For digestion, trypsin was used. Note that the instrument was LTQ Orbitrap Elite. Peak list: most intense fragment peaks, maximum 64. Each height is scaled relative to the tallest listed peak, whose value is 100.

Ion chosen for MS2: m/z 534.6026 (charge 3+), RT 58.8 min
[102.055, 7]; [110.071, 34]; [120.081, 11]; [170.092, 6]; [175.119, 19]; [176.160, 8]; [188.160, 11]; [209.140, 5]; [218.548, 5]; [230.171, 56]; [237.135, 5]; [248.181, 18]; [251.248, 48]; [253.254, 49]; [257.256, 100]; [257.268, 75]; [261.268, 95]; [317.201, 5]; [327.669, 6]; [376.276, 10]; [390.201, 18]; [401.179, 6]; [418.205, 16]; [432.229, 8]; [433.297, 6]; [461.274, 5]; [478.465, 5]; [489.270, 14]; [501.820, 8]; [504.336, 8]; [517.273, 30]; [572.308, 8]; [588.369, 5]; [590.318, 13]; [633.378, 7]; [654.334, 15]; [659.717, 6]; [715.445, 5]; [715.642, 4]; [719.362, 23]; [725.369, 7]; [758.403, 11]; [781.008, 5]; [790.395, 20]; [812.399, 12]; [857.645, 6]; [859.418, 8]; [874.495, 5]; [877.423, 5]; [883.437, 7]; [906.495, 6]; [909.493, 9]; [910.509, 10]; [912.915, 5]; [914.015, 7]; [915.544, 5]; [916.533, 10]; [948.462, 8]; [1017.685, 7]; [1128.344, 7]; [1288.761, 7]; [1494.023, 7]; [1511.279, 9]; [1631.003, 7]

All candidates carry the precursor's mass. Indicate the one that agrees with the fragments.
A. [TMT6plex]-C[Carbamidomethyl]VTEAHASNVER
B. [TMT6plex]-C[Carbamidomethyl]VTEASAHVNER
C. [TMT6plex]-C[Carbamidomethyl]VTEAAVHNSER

B - [TMT6plex]-C[Carbamidomethyl]VTEASAHVNER.

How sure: confident, 99%
Explained peaks:
y1: 175.119
y3: 418.205
y4: 517.273
y5: 654.334
y5^2: 327.669
y6: 725.369
y7: 812.399
y8: 883.437
b1: 390.201
b2: 489.270
b3: 590.318
b4: 719.362
b5: 790.395
b6: 877.423
b7: 948.462
y3-17: 401.179
b3-18: 572.308
b6-18: 859.418
a2: 461.274
imm(E): 102.055
imm(H): 110.071
tag ion: 230.171